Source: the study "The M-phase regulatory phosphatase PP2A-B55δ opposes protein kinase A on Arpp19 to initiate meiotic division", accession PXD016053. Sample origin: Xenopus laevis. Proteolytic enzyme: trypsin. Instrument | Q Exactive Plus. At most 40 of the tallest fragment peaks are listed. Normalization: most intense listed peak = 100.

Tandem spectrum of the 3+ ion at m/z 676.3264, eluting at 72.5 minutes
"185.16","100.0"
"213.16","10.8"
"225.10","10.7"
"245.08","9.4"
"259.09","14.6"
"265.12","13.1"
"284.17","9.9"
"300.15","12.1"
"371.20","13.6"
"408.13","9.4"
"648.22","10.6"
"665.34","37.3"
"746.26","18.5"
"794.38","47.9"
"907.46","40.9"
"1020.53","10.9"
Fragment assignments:
- 284.17: y2
- 371.20: y3
- 665.34: y5
- 794.38: y6
- 907.46: y7
- 213.16: b2
- 185.16: a2
- 225.10: int SH
- 245.08: int ED
- 259.09: int EE
- 408.13: int YED
Sequences that fit: {"IVEEYEDELIEFFSHK": "90%"}
Chemical formula: C94H135N19O31
Monoisotopic mass: 2025.9571 Da
Precursor mass error: +0.1 ppm
Intensity explained: 82%
Cleavages seen: 6 of 15
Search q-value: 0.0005
Residues the ladder does not order: I1-V2, E3-L9, H15-K16